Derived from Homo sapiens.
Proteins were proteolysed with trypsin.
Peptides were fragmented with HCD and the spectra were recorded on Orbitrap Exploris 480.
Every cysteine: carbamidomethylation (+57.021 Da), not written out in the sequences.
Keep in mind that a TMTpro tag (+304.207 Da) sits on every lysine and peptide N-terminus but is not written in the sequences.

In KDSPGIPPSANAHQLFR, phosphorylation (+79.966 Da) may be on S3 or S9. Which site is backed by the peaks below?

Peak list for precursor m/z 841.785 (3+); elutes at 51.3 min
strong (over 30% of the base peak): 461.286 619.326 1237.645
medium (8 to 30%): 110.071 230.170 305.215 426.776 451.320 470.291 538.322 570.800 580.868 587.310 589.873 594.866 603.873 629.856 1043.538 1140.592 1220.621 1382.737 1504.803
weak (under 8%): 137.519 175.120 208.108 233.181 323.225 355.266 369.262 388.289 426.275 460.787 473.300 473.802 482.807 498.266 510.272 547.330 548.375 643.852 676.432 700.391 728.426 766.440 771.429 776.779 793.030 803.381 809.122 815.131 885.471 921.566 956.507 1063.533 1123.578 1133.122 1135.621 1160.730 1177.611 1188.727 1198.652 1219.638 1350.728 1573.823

Agreement with y(11)++ at 619.326, y(10) at 1140.592 and y(11) at 1237.645 is found for S3 but not for S9. The modified site is S3, giving KDS(ph)PGIPPSANAHQLFR.

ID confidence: very high
Ion assignments: 175.120 -> y(1), 700.391 -> y(5), 771.429 -> y(6), 885.471 -> y(7), 956.507 -> y(8), 1043.538 -> y(9), 1140.592 -> y(10), 570.800 -> y(10)++, 1237.645 -> y(11), 619.326 -> y(11)++, 1350.728 -> y(12), 1504.803 -> y(14), 369.262 -> b(1)++, 426.776 -> b(2)++, 510.272 -> b(3)++, 587.310 -> b(5)++, 643.852 -> b(6)++, 1219.638 -> y(11)-H2O, 1220.621 -> y(11)-NH3, 1573.823 -> y(15)-H3PO4, 921.566 -> b(3)-H3PO4, 461.286 -> b(3)-H3PO4++, 538.322 -> b(5)-H3PO4++, 1188.727 -> b(6)-H3PO4, 594.866 -> b(6)-H3PO4++, 809.122 -> precursor-H3PO4+++, 110.071 -> immonium H, 305.215 -> tag ion